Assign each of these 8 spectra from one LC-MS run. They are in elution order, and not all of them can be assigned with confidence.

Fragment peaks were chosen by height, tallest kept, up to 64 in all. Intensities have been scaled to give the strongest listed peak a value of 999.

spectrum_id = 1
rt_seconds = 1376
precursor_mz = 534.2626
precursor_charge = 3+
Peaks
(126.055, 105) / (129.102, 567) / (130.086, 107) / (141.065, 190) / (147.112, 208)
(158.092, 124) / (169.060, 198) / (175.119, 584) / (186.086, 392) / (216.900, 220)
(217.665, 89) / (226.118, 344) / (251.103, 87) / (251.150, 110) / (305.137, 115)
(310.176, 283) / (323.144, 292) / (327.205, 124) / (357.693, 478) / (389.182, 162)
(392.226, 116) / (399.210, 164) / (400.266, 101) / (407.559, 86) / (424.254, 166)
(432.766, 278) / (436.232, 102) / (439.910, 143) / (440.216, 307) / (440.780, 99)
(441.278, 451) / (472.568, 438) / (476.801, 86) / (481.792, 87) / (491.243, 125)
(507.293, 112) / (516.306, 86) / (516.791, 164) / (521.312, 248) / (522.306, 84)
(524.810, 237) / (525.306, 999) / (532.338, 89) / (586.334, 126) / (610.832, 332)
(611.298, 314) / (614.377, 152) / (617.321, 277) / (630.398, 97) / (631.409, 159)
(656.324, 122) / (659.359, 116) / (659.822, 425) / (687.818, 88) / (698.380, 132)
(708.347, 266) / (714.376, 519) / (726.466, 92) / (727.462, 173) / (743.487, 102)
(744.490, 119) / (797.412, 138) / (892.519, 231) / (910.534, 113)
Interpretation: ANPPPTKT(ph)PPASASGK, probability 0.85; ANPPPT(ph)KTPPASASGK, probability 0.05
The peaks do not settle the modification site.
Bonds covered: 6 of 15
From protein: Treacle protein (Tcof1, O08784)
Organism: Mus musculus
Fragment assignments for the leading candidate:
m/z 129.102: y1-H2O
m/z 130.086: y1-NH3
m/z 147.112: y1
m/z 158.092: a2
m/z 169.060: b2-NH3
m/z 186.086: b2
m/z 327.205: internal PTK
m/z 357.693: y8++
m/z 399.210: y9-H3PO4++
m/z 424.254: internal PPTK
m/z 440.216: y13+++
m/z 472.568: y14+++
m/z 610.832: y13-H3PO4++
m/z 611.298: y12++
m/z 617.321: y7
m/z 659.359: y14-H3PO4++
m/z 659.822: y13++
m/z 708.347: y14++
m/z 714.376: y8
m/z 797.412: y9-H3PO4

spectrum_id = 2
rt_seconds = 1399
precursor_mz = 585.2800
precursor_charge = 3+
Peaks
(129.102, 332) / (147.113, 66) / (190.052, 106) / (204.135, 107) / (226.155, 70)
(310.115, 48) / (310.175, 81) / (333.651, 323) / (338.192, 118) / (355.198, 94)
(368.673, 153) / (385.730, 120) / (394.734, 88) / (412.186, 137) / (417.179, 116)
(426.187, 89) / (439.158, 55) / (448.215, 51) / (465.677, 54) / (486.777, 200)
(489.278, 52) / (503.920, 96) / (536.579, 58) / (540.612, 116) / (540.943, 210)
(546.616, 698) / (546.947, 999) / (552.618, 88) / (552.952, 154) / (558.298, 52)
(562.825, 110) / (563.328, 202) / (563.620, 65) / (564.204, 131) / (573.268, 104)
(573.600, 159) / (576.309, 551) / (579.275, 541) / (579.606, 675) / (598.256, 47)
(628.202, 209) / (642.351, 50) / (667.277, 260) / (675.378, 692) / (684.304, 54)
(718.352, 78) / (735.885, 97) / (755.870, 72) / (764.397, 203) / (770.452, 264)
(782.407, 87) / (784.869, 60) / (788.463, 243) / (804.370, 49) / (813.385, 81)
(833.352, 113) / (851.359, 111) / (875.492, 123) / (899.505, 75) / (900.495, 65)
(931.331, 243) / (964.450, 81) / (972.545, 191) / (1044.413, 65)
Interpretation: QGSGRES(ph)PSLVSREGK, probability 0.95
Bonds covered: 10 of 15
From protein: Ataxin-2-like protein (Atxn2l, Q7TQH0)
Organism: Mus musculus
Fragment assignments:
m/z 129.102: y1-H2O
m/z 147.113: y1
m/z 204.135: y2
m/z 338.192: y6++
m/z 385.730: y7-H2O++
m/z 394.734: y7++
m/z 486.777: y9++
m/z 489.278: y4
m/z 552.618: precursor-H3PO4+++
m/z 552.952: precursor-H3PO4+++ isotope
m/z 558.298: y5-H2O
m/z 576.309: y5
m/z 579.275: precursor-H2O+++
m/z 579.606: precursor-NH3+++
m/z 598.256: b6-NH3
m/z 675.378: y6
m/z 684.304: b7-H3PO4
m/z 735.885: y14-H3PO4++
m/z 764.397: y15-H3PO4++
m/z 770.452: y7-H2O
m/z 784.869: y14++
m/z 788.463: y7
m/z 813.385: y15++
m/z 875.492: y8
m/z 972.545: y9

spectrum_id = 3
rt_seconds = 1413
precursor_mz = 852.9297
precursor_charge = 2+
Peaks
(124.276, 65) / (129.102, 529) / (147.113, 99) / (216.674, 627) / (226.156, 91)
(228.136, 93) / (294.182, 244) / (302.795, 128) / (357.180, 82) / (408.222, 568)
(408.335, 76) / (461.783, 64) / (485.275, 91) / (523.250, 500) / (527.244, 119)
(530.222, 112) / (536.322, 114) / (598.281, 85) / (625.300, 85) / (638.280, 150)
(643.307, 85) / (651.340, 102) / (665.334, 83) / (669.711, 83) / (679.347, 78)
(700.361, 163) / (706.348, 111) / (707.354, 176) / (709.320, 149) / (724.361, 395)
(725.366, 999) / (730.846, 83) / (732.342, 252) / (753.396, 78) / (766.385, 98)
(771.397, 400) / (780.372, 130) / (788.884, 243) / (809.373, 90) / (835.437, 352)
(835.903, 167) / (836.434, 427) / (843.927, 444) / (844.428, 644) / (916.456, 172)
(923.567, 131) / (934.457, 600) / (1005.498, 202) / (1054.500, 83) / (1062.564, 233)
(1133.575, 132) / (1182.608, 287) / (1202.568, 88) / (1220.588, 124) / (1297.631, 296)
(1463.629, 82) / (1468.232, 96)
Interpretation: LNESQAPKADN(deam)KFNK, probability 0.60; LNESQAKPADN(deam)KFNK, probability 0.30
These differ by one swap of neighbours.
Fragment assignments for the leading candidate:
m/z 129.102: y1-H2O
m/z 147.113: y1
m/z 228.136: b2
m/z 357.180: b3
m/z 408.222: y3
m/z 527.244: internal PKADN(deam)
m/z 536.322: y4
m/z 625.300: b6-H2O
m/z 643.307: b6
m/z 651.340: y5
m/z 730.846: y13-NH3++
m/z 766.385: y6
m/z 843.927: precursor-H2O++
m/z 844.428: precursor-NH3++
m/z 1054.500: b10
m/z 1062.564: y9
m/z 1133.575: y10
m/z 1297.631: b12

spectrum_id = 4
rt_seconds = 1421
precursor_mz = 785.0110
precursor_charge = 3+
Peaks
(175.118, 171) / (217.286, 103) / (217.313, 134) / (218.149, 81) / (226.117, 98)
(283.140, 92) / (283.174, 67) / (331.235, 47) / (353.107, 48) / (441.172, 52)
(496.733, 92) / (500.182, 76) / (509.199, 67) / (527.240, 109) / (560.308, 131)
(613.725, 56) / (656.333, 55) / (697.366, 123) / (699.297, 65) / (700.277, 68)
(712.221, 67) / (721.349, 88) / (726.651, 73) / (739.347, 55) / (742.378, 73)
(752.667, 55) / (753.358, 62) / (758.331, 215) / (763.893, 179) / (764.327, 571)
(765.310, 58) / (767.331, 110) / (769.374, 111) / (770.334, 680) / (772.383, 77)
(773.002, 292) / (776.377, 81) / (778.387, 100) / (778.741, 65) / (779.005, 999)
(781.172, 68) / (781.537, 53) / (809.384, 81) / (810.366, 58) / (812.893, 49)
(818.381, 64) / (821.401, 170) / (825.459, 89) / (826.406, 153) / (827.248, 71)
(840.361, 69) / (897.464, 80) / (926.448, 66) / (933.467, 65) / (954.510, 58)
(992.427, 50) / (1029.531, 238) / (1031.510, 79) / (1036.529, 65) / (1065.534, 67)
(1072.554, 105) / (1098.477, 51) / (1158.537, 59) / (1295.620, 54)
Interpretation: IAMENDDGRTEEEKHSAVQR with a calcium ion in place of two protons (+37.947 Da) (unlocalised), probability 0.40; anything else, probability 0.60
Fragment assignments:
m/z 175.118: y1
m/z 560.308: y5
m/z 697.366: y6
m/z 712.221: b6
m/z 763.893: y13++
m/z 779.005: precursor-H2O+++
m/z 812.893: y14-NH3++
m/z 821.401: y14++
m/z 825.459: y7
m/z 827.248: b7
m/z 954.510: y8
m/z 1065.534: y9-H2O
m/z 1295.620: y11-H2O

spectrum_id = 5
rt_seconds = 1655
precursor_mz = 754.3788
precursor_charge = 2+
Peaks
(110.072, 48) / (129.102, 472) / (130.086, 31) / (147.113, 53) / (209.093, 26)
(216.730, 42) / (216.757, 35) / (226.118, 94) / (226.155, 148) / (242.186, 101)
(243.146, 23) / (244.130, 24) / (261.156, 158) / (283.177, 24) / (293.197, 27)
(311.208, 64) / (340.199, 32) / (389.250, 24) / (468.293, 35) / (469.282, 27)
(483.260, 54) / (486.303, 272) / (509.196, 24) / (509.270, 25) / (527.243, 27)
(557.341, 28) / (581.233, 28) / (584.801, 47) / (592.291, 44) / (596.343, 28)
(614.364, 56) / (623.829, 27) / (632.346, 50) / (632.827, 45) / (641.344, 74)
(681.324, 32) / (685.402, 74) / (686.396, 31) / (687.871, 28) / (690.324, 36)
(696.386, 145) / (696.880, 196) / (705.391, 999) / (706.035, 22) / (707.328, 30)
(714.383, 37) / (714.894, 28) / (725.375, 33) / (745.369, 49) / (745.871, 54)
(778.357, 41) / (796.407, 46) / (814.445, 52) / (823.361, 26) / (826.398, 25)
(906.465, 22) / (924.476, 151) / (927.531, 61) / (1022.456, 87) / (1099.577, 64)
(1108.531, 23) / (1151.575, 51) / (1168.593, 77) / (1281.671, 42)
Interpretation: KLS(ph)GDLEAGAPKNK, probability 0.99
Bonds covered: 12 of 13
From protein: Treacle protein (Tcof1, O08784)
Organism: Mus musculus
Fragment assignments:
m/z 129.102: y1-H2O
m/z 130.086: y1-NH3
m/z 147.113: y1
m/z 226.118: internal GAP
m/z 226.155: internal PK
m/z 242.186: b2
m/z 243.146: y2-H2O
m/z 244.130: y2-NH3
m/z 261.156: y2
m/z 311.208: b3-H3PO4
m/z 340.199: internal PKN
m/z 389.250: y3
m/z 468.293: y4-H2O
m/z 469.282: y4-NH3
m/z 483.260: b5-H3PO4
m/z 486.303: y4
m/z 557.341: y5
m/z 581.233: b5
m/z 584.801: y12-H3PO4++
m/z 596.343: b6-H3PO4
m/z 614.364: y6
m/z 632.346: b13-H3PO4++
m/z 641.344: y13-H3PO4++
m/z 681.324: b13++
m/z 685.402: y7
m/z 690.324: y13++
m/z 705.391: precursor-H3PO4++
m/z 725.375: b7-H3PO4
m/z 745.369: precursor-H2O++
m/z 745.871: precursor-NH3++
m/z 814.445: y8
m/z 823.361: b7
m/z 924.476: b10-H3PO4
m/z 927.531: y9
m/z 1022.456: b10
m/z 1099.577: y11
m/z 1168.593: y12-H3PO4
m/z 1281.671: y13-H3PO4

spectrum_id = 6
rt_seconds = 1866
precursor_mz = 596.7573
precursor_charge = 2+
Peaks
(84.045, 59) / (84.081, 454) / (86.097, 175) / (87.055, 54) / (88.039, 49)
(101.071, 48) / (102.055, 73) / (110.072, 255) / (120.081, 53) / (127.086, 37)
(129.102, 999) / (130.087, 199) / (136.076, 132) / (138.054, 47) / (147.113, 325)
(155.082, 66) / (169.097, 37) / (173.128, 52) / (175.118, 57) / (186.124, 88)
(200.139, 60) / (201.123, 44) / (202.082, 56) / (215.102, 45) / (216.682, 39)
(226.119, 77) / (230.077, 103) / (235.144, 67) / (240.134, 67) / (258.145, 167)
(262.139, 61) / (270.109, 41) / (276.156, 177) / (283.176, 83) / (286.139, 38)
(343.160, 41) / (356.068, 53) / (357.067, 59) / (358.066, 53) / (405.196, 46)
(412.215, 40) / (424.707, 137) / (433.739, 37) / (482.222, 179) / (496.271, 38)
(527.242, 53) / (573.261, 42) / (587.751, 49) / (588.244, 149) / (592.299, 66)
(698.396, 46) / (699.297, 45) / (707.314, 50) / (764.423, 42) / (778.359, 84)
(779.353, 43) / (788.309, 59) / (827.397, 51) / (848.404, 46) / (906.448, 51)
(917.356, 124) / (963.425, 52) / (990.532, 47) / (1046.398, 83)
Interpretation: NDDGRTEEEK, probability 0.99
Bonds covered: 5 of 9
From protein: Ataxin-2-like protein (Atxn2l, Q7TQH0)
Organism: Mus musculus
Termini: one end was not made by the enzyme
Fragment assignments:
m/z 84.045: imm E-H2O
m/z 84.081: imm K-NH3
m/z 87.055: a1
m/z 88.039: imm D
m/z 102.055: imm E
m/z 129.102: y1-H2O
m/z 130.087: y1-NH3
m/z 147.113: y1
m/z 202.082: a2
m/z 230.077: b2
m/z 258.145: y2-H2O
m/z 276.156: y2
m/z 405.196: y3
m/z 424.707: y7++
m/z 482.222: y8++
m/z 587.751: precursor-H2O++
m/z 588.244: precursor-NH3++
m/z 788.309: b7
m/z 848.404: y7
m/z 917.356: b8
m/z 963.425: y8
m/z 1046.398: b9

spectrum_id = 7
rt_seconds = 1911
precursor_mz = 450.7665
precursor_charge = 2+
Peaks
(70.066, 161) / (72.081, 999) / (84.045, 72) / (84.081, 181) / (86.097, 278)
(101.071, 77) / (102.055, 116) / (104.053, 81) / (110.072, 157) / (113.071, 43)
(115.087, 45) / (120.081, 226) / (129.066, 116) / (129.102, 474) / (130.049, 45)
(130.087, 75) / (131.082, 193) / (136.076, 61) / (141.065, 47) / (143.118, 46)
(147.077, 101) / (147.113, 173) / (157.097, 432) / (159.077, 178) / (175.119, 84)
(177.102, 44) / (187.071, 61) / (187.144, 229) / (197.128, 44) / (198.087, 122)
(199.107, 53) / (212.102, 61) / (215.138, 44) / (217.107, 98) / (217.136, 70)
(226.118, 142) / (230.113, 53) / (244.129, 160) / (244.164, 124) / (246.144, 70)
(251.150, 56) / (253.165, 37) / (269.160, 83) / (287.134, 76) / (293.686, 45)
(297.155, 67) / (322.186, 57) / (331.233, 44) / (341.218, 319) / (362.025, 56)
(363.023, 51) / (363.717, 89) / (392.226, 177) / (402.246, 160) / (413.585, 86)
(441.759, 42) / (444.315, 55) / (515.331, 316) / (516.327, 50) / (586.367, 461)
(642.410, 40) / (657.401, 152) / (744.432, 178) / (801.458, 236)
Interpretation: VGSAALRVQ, probability 0.99
Bonds covered: 8 of 8
From protein: Treacle protein (Tcof1, O08784)
Organism: Mus musculus
Termini: one end was not made by the enzyme
Fragment assignments:
m/z 72.081: imm V
m/z 84.045: imm Q-NH3
m/z 86.097: imm L/I
m/z 101.071: imm Q
m/z 129.066: y1-H2O
m/z 129.102: a2
m/z 130.049: y1-NH3
m/z 131.082: internal SA-CO
m/z 141.065: internal SA-H2O
m/z 147.077: y1
m/z 157.097: b2
m/z 159.077: internal SA
m/z 212.102: internal SAA-H2O
m/z 226.118: b3-H2O
m/z 230.113: internal SAA
m/z 244.129: b3
m/z 246.144: y2
m/z 287.134: internal GSAA
m/z 293.686: y5++
m/z 297.155: b4-H2O
m/z 363.717: y7-H2O++
m/z 392.226: y8-H2O++
m/z 402.246: y3
m/z 441.759: precursor-H2O++
m/z 515.331: y4
m/z 586.367: y5
m/z 657.401: y6
m/z 744.432: y7
m/z 801.458: y8

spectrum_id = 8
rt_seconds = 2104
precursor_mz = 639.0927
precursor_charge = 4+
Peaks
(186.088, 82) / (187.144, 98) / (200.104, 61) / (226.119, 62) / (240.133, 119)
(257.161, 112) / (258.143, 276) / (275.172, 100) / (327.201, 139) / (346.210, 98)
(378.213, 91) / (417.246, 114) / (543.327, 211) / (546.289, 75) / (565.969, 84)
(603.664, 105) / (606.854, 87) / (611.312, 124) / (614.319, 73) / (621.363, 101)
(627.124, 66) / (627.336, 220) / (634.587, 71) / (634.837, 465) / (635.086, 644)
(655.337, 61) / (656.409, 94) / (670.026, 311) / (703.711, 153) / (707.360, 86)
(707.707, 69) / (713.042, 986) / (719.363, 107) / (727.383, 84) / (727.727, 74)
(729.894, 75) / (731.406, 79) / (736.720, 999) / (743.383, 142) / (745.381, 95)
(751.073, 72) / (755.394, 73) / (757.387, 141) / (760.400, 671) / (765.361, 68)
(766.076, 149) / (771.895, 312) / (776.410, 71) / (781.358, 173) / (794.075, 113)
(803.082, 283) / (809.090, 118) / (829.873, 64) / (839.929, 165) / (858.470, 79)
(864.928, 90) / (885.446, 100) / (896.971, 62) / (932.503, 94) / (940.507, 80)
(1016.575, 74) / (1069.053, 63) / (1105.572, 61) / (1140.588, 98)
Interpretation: ARAGPPGAHRSPATSAGPEQLTGLPR as its M+1 isotope, probability 0.60; anything else, probability 0.40
Fragment assignments:
m/z 543.327: y5
m/z 634.587: precursor-NH3++++
m/z 634.837: precursor-NH3++++ isotope
m/z 635.086: precursor-NH3++++ 2nd isotope
m/z 655.337: b14-H2O++
m/z 656.409: y6
m/z 743.383: b16++
m/z 771.895: b17++

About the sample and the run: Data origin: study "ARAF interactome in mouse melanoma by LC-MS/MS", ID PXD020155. Organism: Mus musculus. The sample: strain: NRAS-mutated mouse melanoma cells; material: cultured melanoma cells; medium: HAM F-12 with 10% fetal bovine serum; extract: anti-ARAF immunoprecipitation, on-bead tryptic digest. The proteins were cleaved with trypsin. Mass spectrometer: Q Exactive HF-X. Fragmentation method: HCD.